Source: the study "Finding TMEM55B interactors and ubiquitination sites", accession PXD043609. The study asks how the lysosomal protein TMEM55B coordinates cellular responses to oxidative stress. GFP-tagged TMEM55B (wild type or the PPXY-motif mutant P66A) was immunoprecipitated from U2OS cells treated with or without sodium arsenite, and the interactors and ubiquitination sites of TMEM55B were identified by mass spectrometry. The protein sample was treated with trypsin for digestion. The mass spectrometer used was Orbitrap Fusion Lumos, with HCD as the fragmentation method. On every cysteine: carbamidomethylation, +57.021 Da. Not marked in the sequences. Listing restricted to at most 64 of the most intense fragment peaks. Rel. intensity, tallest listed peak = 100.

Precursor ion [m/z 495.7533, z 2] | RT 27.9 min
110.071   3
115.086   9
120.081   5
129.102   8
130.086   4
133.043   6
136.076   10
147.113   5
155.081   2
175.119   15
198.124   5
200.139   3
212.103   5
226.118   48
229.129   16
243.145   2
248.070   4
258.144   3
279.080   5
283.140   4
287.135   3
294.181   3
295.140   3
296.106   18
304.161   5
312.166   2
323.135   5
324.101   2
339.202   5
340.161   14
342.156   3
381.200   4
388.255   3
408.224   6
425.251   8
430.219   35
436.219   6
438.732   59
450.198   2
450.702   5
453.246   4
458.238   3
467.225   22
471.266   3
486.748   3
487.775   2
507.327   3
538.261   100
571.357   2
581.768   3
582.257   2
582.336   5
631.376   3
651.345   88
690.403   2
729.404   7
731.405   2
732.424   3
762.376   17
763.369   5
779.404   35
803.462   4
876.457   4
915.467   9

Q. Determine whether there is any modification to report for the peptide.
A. No modifications to list.

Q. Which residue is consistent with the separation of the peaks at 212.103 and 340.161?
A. The observed gap, 128.058, agrees with the residue mass of glutamine (Q), 128.059.

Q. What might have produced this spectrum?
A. {"GGPQIAYER": "99%"}

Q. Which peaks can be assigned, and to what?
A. 175.119 [y(1)]; 304.161 [y(2)]; 467.225 [y(3)]; 538.261 [y(4)]; 651.345 [y(5)]; 779.404 [y(6)]; 876.457 [y(7)]; 438.732 [y(7)(2+)]; 212.103 [b(3)]; 340.161 [b(4)]; 453.246 [b(5)]; 287.135 [y(2)-NH3]; 450.198 [y(3)-NH3]; 762.376 [y(6)-NH3]; 381.200 [y(6)-H2O(2+)]; 430.219 [y(7)-NH3(2+)]; 915.467 [y(8)-H2O]; 458.238 [y(8)-H2O(2+)]; 323.135 [b(4)-NH3]; 436.219 [b(5)-NH3]; 312.166 [a(4)]; 425.251 [a(5)]; 486.748 [prec-H2O(2+)]; 155.081 [internal-GP]; 198.124 [internal-PQ-CO]; 226.118 [internal-PQ]; 283.140 [internal-GPQ]; 339.202 [internal-PQI]; 136.076 [imm Y]

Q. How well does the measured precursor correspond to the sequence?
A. Against the calculated m/z of 495.7538, the error is -1.0 ppm.

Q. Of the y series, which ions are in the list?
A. y1, y2, y3, y4, y5, y6 and y7.

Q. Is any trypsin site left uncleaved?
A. None present.